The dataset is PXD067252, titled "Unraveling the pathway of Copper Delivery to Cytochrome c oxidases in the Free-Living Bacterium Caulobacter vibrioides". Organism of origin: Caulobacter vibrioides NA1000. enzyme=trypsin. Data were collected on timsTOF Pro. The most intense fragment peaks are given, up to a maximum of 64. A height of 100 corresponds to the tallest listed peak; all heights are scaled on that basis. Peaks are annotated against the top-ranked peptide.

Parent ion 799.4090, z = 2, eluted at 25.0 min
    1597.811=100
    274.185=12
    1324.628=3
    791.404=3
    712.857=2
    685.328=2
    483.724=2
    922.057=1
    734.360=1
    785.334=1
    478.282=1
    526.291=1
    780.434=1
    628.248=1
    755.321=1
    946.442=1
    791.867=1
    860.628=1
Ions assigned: 274.185 [y2], 1324.628 [b12], 780.434 [y7-H2O], 526.291 [y9-H2O^2], 685.328 [y12-H2O^2], 734.360 [y13-NH3^2], 1597.811 [p]
Proposed sequence: IPTC(+57.02)GDRPAQLDVR, 60% / another sequence or form, 40%
Neutral mass: 1596.803 Da